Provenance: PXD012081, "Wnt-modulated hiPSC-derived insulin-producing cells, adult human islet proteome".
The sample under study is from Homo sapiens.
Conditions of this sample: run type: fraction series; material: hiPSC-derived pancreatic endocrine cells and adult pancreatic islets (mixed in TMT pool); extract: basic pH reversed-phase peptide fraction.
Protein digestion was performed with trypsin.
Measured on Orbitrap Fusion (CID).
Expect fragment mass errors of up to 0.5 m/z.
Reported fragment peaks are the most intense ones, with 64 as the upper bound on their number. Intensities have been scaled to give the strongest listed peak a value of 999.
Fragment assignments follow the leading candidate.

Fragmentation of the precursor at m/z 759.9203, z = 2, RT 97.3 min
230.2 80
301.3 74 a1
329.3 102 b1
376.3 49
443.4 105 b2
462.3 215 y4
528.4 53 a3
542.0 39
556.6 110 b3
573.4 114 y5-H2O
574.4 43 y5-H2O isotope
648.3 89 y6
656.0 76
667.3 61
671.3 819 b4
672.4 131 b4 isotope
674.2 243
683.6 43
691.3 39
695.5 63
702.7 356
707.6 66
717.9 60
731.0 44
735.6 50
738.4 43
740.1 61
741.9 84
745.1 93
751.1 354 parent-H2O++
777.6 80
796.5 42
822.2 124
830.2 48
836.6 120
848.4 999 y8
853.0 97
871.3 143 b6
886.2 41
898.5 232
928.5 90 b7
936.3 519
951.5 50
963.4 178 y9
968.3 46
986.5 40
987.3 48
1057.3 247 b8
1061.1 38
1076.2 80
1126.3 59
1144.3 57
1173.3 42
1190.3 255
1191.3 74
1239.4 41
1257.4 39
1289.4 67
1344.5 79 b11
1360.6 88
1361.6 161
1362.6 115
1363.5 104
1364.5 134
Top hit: [+229.1629]-VNLDSLGESISR
Match confidence: 0.99
Modifications: a TMT 6/10/11-plex tag on the N-terminus; Error: +0.5 ppm; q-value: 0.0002; Protein's organism: Homo sapiens